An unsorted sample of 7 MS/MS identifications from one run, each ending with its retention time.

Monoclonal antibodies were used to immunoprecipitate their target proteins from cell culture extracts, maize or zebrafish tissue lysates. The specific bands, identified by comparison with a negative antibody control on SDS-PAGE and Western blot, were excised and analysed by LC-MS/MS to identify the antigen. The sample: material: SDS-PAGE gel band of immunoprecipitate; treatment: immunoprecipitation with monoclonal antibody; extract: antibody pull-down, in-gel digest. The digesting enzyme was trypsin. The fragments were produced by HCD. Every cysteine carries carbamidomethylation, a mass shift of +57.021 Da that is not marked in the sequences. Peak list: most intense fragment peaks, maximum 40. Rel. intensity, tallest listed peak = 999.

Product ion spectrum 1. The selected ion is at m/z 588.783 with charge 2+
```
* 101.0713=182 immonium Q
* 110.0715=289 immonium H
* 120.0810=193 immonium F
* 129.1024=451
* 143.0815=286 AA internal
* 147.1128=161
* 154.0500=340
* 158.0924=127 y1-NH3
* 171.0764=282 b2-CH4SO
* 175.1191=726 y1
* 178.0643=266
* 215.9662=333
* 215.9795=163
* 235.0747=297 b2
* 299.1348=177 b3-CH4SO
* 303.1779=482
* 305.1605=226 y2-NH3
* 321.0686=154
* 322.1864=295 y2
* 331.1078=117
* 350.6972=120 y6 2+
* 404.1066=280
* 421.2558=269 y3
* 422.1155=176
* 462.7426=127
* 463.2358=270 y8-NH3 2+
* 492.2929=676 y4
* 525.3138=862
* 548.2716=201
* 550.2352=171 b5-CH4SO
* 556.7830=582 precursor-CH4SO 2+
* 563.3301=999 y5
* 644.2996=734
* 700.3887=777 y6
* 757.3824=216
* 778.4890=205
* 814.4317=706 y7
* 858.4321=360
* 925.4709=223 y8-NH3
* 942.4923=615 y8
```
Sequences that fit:
  SM[Oxidation]QNHAAVFR: 0.99
Recorded at 25.8 min

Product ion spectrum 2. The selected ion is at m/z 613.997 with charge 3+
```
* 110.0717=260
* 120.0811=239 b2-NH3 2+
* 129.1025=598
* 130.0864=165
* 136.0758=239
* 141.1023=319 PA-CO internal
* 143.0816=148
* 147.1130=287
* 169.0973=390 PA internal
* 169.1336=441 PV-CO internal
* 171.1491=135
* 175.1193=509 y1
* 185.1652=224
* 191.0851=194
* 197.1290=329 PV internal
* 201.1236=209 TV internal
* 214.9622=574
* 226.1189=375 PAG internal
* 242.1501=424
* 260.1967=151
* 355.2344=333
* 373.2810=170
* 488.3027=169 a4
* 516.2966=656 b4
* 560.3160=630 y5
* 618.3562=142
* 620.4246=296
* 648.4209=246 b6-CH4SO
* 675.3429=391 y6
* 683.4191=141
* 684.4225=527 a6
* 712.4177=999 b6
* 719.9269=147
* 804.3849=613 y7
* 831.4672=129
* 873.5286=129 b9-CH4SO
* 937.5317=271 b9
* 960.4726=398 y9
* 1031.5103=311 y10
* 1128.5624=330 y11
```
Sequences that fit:
  RVM[Oxidation]IPVPAGVEDGQTVR: 0.99
Recorded at 40.7 min

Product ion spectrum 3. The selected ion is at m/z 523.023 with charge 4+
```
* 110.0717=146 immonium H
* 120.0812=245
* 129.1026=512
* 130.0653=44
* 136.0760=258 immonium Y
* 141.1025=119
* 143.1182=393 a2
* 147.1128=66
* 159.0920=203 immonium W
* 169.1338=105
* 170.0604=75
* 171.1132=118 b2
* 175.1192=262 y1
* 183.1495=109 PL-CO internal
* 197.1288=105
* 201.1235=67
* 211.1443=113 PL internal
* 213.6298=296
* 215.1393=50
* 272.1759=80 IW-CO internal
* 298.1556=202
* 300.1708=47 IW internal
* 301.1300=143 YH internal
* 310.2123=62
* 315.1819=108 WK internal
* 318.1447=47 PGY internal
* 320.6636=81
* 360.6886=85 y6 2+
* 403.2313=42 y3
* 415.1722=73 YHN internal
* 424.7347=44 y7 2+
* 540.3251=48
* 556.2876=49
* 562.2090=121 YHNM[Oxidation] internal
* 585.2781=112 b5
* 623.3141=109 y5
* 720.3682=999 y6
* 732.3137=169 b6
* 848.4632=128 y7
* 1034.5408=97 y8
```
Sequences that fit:
  AVYHNM[Oxidation]PLIWKPGYLDR: 0.99
Recorded at 43.4 min

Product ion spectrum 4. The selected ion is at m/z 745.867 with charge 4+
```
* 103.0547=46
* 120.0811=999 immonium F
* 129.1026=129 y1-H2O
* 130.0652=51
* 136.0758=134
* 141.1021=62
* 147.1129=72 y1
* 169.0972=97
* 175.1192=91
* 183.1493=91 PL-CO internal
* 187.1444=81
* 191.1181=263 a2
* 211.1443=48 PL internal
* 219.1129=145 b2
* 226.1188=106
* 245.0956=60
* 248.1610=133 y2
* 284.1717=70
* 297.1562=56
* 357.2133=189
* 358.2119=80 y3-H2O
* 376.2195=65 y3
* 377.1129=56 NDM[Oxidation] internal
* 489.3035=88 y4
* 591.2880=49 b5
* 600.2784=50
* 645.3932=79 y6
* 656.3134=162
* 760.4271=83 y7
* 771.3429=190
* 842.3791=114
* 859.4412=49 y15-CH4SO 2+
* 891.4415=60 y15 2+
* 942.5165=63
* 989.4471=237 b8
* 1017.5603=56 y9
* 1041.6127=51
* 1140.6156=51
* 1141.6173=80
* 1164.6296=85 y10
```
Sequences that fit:
  FADTRPWDPLNDM[Oxidation]IQFEKDGVIQTK: 0.99
Recorded at 48.8 min

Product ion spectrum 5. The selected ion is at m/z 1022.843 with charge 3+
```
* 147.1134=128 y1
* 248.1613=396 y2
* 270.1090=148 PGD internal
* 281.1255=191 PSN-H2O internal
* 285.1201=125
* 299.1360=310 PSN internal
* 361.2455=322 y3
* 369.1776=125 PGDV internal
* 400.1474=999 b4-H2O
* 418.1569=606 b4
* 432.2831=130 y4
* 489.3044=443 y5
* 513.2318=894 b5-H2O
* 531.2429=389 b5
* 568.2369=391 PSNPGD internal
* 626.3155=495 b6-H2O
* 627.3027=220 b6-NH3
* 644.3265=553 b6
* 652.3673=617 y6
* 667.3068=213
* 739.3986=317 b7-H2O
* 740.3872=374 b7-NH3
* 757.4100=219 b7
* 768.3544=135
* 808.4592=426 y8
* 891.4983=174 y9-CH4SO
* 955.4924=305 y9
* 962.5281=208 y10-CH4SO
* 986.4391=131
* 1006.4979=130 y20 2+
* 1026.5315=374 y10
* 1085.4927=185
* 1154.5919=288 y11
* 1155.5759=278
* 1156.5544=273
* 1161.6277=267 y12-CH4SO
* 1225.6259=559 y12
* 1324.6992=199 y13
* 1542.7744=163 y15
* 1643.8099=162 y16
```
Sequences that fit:
  DSNTILLPSNPGDVTSMVAQAM[Oxidation]GVYGALTK: 0.99
Recorded at 63.6 min

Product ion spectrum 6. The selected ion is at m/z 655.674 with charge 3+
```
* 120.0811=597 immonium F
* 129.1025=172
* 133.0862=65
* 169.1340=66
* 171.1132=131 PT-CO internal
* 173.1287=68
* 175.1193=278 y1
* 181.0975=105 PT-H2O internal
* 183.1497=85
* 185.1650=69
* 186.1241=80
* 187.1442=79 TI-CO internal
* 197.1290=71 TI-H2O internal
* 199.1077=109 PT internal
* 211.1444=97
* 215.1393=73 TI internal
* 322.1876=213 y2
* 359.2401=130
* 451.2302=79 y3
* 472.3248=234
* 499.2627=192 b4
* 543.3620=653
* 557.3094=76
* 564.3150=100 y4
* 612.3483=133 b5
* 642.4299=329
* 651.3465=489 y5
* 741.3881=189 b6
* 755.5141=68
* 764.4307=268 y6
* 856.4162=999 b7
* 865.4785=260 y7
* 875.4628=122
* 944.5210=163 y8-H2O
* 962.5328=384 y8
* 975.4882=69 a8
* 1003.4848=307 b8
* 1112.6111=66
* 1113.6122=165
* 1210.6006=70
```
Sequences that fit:
  DRQVLEDFPTISLEFR: 0.99
Recorded at 55.2 min

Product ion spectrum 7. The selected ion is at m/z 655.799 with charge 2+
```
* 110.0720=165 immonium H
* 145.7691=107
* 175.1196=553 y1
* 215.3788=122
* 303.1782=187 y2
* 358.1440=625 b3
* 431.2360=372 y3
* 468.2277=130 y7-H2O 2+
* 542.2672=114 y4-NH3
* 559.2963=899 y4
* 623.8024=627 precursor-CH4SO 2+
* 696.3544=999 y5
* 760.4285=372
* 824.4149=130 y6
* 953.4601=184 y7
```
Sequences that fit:
  [Gln->pyro-Glu]-QVM[Oxidation]EQHQQQR: 0.99
Recorded at 21.0 min